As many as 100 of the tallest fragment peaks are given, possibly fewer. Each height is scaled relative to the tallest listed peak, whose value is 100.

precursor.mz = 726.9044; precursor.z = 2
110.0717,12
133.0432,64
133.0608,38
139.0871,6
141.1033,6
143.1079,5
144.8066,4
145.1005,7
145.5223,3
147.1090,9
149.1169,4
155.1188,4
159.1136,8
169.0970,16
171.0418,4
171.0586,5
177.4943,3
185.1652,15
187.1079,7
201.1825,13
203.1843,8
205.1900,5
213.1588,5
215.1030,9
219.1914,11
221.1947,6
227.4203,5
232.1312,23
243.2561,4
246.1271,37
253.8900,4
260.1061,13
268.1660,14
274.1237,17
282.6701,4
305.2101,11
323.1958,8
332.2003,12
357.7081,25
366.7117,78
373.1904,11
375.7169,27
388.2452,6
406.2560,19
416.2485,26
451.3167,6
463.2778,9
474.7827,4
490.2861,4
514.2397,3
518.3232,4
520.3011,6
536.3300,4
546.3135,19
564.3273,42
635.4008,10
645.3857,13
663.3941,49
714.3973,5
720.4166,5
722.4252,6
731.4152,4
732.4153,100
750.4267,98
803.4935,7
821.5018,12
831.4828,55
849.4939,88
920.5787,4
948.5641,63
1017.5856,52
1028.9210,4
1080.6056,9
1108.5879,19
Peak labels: 133.0608 is y1 +N, 232.1312 is y2 +V, 406.2560 is b1 +(+304.21)-T, 463.2778 is b2 +G, 564.3273 is b3 +T, 663.3941 is b4 +V, 750.4267 is b5 +S, 849.4939 is b6 +V, 948.5641 is b7 +V, 1108.5879 is b8 +C(+57.02), 215.1030 is y2-NH3, 546.3135 is b3-H2O, 645.3857 is b4-H2O, 732.4153 is b5-H2O, 831.4828 is b6-H2O, 536.3300 is a3, 635.4008 is a4, 821.5018 is a6, 159.1136 is int VS-CO, 169.0970 is int VS-H2O, 185.1652 is int LV-CO, 187.1079 is int VS, 213.1588 is int LV, 260.1061 is int VC(+57.02), 373.1904 is int VC(+57.02)L, 133.0432 is Imm-C(cam), 305.2101 is whole tag
Rank 1: (+304.21)-TGTVSVVC(+57.02)LVN [99%]
Modifications: an iTRAQ 8-plex tag on the N-terminus and carbamidomethylation on C8 | Chemical formula: C55[13C]7H109N16[15N]O20S | Intensity explained: 62% | Backbone bonds with an ion: 10 of 10 | Protein: Ig-like domain-containing protein (A0A8C2NQS3) | Protein positions: 136-146 | Taxon: Capra hircus | Residues the ladder does not order: none

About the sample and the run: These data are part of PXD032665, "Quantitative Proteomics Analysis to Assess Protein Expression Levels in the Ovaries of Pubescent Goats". The analysed material came from Capra hircus. Sample conditions: strain: Anhui white goat; material: ovary; itraq mix: prepubertal and pubertal ovaries. The protease here was trypsin. The instrument in this experiment was Q Exactive HF.